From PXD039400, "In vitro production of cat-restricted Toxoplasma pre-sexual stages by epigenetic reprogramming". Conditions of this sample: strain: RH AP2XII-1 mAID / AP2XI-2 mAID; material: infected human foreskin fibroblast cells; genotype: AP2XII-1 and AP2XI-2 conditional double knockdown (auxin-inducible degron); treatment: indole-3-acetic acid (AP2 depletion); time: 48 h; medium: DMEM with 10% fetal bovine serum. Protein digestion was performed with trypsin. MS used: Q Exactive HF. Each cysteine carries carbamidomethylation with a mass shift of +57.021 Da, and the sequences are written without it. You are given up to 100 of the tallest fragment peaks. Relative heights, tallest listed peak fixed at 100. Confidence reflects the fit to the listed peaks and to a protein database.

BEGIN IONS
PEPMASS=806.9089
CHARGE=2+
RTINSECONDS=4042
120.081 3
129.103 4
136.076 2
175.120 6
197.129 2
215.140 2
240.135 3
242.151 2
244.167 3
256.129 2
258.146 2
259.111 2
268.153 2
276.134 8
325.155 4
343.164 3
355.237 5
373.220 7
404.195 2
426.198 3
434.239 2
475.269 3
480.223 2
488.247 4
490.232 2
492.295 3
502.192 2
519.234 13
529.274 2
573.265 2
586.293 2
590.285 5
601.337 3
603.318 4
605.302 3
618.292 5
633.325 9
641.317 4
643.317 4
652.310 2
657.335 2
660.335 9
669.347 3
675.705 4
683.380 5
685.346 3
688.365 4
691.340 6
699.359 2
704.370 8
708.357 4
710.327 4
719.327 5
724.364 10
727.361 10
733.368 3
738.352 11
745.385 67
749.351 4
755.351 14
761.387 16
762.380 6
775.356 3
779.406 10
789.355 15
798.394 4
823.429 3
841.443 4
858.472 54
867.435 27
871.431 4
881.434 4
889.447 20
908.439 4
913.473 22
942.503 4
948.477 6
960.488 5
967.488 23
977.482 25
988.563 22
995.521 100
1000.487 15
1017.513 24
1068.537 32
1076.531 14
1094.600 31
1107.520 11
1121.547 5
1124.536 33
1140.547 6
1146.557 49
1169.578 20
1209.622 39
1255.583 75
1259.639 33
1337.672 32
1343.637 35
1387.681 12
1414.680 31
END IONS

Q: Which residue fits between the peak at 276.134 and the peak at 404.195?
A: Gap of 128.061 observed, consistent with residue mass 128.059 for glutamine (Q).

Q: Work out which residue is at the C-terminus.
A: Threonine, symbol T.

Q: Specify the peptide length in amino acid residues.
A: 14 residues.

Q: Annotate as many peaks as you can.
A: y3 +RPT at 373.220 | y4 +D at 488.247 | y5 +L at 601.337 | y6 +S at 688.365 | y7 +G at 745.385 | y8 +L at 858.472 | y9 +H at 995.521 | y10 +V at 1094.600 | y11 +D at 1209.622 | y12 +Q at 1337.672 | y12++ at 669.347 | y13++ +Q at 733.368 | b2 +FQ at 276.134 | b3 +Q at 404.195 | b5 +DV at 618.292 | b6 +H at 755.351 | y8-NH3 at 841.443 | y12-H2O++ at 660.335 | y13-H2O++ at 724.364 | b2-NH3 at 259.111 | b4-NH3 at 502.192 | b8-NH3 at 908.439 | prec-NH3++ at 798.394 | int(LGS-H2O) at 240.135 | int(LGS) at 258.146 | int(QDV) at 343.164 | int(QDVH) at 480.223 | F immonium at 120.081

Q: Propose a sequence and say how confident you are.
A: FQQDVHLGSLDRPT
Match confidence: high
Alternative assignments: none
Likely interfering peptide: LLQLEQQQNSGLSR, 2+, precursor 807.44. Ions: y1 at 175.120 | b3 at 355.237 | y7 at 761.387 | y8 at 889.447 | y9 at 1017.513 | y10 at 1146.557 | y11 at 1259.639